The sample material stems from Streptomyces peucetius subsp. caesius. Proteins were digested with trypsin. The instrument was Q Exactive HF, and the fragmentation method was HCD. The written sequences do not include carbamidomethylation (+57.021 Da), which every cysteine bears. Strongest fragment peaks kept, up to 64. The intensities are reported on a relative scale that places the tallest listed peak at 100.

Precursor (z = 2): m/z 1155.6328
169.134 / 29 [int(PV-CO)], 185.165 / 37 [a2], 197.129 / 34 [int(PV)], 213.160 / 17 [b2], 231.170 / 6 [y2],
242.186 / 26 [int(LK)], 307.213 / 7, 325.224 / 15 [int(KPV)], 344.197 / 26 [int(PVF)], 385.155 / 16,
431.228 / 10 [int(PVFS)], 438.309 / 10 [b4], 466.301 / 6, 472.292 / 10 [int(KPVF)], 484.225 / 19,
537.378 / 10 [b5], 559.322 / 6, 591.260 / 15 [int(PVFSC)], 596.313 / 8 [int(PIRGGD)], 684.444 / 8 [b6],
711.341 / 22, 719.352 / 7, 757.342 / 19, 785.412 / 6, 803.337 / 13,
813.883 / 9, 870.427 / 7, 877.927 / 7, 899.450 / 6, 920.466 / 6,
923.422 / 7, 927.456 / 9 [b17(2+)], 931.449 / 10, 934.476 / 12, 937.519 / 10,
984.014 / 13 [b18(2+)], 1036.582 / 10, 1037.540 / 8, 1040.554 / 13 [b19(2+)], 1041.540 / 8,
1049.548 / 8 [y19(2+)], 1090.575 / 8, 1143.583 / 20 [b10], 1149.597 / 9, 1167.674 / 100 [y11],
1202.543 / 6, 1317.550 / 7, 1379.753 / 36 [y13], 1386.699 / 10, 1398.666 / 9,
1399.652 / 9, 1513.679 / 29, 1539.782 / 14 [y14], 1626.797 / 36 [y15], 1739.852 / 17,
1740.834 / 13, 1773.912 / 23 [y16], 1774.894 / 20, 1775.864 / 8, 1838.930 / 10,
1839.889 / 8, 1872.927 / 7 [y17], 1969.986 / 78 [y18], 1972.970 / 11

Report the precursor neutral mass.
2309.251 Da, found by subtracting 1.00728 from the m/z and multiplying the difference by 2.

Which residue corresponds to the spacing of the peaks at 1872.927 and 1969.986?
The gap is 97.059, which matches proline (P), residue mass 97.053.

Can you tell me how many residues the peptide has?
Length: 21 residues.

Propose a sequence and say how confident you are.
VLKPVFSCPDPIRGGDDILVL (confident, 99%)

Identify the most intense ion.
m/z 1167.674 = y11; the last 11 residues (PIRGGDDILVL), charge 1+.

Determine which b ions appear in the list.
b2, b4, b5, b6, b10, b17, b18 and b19.

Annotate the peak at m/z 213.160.
The ion b2 accounts for m/z 213.160: the first 2 residues (VL), charge 1+.

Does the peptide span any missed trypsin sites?
The number of missed sites is 1: after R13.